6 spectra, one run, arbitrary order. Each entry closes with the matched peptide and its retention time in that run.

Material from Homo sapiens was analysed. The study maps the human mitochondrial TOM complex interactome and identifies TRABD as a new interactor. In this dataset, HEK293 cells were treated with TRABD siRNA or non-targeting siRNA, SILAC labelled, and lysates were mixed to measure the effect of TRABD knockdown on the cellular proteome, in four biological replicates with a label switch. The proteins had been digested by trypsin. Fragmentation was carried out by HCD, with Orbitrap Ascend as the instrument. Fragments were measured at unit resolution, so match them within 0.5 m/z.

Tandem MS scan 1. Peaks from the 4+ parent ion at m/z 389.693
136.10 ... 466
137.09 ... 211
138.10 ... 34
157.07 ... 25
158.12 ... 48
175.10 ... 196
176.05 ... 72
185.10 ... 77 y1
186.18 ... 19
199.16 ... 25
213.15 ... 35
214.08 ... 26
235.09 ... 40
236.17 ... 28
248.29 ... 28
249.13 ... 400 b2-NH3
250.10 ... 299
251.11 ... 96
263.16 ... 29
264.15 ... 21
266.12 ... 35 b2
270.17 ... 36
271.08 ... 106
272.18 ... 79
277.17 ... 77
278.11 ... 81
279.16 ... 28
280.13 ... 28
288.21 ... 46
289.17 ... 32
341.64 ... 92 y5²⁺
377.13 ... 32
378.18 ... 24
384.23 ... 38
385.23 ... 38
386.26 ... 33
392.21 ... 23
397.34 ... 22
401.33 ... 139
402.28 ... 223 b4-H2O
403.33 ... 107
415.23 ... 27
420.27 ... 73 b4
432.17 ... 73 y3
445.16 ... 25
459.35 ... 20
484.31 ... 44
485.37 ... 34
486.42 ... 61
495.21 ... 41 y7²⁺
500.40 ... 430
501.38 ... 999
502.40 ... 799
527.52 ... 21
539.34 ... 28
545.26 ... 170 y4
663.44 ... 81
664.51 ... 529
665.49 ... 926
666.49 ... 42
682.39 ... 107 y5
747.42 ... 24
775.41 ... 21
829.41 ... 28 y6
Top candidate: VR[+10.0083]PGFC[+57.0215]FHLC[+57.0215]SR[+10.0083] (high, 99%)
Retention time: 45.4 min

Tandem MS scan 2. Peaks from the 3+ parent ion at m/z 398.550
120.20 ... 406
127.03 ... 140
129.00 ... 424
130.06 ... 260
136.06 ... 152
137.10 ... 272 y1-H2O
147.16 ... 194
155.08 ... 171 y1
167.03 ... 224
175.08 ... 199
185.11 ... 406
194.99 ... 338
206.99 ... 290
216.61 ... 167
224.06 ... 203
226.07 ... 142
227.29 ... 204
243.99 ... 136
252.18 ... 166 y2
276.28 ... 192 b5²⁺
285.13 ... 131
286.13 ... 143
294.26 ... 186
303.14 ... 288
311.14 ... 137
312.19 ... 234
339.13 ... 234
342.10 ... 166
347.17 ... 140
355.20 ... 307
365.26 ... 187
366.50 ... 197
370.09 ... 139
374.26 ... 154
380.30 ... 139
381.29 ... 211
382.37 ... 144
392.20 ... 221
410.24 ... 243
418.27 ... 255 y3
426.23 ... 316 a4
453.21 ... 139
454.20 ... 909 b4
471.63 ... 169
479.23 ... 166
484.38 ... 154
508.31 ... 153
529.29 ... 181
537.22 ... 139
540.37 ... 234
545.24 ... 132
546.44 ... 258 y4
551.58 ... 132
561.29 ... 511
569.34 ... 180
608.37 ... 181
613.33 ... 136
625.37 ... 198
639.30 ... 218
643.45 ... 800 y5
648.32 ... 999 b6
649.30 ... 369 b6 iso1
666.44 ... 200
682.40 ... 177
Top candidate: DDR[+10.0083]GPPQR[+10.0083]PK[+8.0142] (fairly high, 95%)
Retention time: 13.0 min

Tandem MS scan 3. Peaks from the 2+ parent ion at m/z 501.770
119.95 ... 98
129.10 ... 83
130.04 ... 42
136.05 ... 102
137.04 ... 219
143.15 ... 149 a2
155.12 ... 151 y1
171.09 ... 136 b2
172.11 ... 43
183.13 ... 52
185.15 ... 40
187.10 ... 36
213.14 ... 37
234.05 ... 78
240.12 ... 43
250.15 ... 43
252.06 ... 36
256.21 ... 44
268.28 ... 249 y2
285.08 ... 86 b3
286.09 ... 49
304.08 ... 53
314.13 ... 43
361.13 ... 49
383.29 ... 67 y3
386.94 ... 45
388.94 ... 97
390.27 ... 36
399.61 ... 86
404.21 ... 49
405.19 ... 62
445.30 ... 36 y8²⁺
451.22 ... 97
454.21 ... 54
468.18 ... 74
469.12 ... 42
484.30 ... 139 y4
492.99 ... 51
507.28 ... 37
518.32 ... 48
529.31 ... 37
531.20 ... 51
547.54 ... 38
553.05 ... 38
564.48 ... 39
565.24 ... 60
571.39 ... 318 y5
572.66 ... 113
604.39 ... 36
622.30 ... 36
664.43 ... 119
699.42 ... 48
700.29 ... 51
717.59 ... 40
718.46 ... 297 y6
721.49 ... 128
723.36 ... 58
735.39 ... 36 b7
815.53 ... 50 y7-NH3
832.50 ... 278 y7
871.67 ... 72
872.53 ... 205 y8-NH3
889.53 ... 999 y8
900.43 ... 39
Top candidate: IGNFSTDIK[+8.0142] (high, 99%)
Retention time: 36.2 min

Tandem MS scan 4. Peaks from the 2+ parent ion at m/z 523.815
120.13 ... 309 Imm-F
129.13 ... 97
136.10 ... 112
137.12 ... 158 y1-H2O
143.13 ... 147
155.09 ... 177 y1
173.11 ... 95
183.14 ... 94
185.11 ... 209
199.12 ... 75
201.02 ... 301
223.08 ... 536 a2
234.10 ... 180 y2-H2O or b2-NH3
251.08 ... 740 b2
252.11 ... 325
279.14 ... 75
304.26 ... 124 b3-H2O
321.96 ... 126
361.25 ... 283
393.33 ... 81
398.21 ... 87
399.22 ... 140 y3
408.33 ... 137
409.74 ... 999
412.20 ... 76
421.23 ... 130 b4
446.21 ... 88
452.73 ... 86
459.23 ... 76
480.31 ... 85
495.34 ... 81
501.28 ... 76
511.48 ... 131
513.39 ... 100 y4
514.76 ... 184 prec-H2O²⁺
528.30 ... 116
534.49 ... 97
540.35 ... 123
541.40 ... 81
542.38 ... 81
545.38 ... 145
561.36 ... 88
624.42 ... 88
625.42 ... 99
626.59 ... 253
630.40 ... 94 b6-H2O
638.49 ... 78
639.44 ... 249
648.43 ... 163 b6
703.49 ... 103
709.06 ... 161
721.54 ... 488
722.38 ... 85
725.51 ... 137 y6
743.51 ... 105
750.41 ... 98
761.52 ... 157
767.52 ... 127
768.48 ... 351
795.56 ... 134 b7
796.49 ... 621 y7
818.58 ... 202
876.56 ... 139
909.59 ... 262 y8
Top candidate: HLAVLNFPK[+8.0142] (high, 99%)
Retention time: 48.5 min

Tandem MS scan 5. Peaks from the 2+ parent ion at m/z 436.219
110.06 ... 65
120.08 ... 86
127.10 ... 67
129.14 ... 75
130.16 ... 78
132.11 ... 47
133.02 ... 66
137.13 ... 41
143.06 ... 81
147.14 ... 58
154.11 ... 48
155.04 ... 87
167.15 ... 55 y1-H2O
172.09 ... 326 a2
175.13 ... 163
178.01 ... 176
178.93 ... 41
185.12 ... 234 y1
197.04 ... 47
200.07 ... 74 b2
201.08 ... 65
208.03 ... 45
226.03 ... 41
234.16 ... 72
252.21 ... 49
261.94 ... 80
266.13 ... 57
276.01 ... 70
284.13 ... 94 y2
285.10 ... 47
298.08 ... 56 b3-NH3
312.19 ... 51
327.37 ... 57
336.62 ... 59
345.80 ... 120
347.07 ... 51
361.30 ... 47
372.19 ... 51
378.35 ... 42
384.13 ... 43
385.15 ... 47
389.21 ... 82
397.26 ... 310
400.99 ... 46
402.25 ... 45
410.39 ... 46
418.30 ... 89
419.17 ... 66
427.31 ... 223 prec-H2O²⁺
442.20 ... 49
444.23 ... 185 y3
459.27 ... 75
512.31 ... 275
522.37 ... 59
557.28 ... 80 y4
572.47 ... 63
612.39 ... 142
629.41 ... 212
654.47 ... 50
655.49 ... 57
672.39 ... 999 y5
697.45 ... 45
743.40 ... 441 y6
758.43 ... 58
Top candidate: QADIC[+57.0215]VR[+10.0083] (high, 99%)
Retention time: 19.9 min

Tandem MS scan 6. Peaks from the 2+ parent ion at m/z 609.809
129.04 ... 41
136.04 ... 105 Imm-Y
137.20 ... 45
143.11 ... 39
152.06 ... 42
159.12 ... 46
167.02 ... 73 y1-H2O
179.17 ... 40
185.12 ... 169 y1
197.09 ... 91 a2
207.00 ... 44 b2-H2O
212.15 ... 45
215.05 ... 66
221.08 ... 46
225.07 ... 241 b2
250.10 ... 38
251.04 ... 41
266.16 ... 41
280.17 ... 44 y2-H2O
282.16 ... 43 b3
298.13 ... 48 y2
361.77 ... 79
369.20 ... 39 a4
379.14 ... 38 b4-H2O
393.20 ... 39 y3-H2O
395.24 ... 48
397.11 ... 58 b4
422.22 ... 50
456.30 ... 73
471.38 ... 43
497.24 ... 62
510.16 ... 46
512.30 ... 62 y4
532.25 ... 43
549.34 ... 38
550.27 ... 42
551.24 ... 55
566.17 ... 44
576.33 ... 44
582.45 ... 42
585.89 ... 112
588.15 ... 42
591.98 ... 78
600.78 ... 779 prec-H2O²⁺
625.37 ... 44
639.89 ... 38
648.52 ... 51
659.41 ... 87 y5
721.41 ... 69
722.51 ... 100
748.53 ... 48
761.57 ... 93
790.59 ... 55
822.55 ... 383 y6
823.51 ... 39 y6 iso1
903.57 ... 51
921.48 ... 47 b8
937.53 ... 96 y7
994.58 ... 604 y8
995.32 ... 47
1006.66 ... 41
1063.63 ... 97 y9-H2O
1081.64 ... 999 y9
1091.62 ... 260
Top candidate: HSGDYFTLLR[+10.0083] (high, 99%)
Retention time: 50.5 min